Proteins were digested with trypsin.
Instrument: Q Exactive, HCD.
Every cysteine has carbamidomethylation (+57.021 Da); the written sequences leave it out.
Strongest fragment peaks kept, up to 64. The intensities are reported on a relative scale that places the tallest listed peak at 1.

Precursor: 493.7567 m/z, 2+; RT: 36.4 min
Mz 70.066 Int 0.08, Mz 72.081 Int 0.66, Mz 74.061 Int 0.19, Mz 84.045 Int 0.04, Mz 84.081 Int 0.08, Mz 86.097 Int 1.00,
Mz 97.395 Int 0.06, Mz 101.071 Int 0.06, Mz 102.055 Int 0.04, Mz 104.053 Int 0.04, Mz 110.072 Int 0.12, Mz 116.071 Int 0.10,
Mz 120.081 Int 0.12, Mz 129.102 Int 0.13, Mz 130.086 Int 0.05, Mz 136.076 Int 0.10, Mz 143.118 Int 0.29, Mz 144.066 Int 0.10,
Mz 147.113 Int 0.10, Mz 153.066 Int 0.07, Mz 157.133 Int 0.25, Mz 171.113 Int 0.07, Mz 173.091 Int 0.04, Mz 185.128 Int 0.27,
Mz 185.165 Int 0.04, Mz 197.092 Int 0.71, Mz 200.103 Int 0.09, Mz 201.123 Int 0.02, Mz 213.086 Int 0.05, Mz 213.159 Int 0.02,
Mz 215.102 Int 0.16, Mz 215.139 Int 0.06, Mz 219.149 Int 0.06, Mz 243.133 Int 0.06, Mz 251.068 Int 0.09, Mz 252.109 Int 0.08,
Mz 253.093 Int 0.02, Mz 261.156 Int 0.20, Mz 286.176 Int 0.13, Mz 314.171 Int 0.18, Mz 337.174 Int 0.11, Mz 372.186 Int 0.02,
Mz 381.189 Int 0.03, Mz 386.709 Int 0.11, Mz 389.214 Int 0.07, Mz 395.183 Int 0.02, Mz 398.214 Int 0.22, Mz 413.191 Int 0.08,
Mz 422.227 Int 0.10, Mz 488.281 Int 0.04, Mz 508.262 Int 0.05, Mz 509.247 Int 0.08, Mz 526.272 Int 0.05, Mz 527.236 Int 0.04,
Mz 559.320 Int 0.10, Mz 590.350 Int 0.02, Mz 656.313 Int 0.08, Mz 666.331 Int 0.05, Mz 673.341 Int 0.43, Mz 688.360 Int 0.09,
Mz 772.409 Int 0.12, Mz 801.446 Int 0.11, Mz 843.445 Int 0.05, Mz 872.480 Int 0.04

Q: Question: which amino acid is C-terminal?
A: K (lysine).

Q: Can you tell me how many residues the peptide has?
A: 8 residues in total.

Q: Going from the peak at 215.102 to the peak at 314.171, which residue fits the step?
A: Peak-to-peak difference 99.069; matches valine (V), residue mass 99.068.

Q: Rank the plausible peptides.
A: DVVFQNHK
Assignment confidence: near certain, 98%
Alternatives: -

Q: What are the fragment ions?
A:
m/z 147.113: y(1)
m/z 398.214: y(3)
m/z 526.272: y(4)
m/z 673.341: y(5)
m/z 337.174: y(5)^2
m/z 772.409: y(6)
m/z 386.709: y(6)^2
m/z 215.102: b(2)
m/z 314.171: b(3)
m/z 129.102: y(1)-H2O
m/z 130.086: y(1)-NH3
m/z 381.189: y(3)-NH3
m/z 508.262: y(4)-H2O
m/z 509.247: y(4)-NH3
m/z 656.313: y(5)-NH3
m/z 197.092: b(2)-H2O
m/z 286.176: a(3)
m/z 252.109: NH internal
m/z 527.236: FQNH internal
m/z 72.081: V immonium
m/z 84.045: Q-NH3 immonium
m/z 84.081: K-NH3 immonium
m/z 101.071: Q immonium
m/z 110.072: H immonium
m/z 120.081: F immonium

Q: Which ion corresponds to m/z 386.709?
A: The ion y(6)^2 gives the peak at m/z 386.709; it corresponds to the last 6 residues (VFQNHK), charge 2+.

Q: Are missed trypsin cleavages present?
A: None were missed.

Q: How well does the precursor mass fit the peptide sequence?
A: The computed m/z is 493.7563; the error is therefore +0.7 ppm.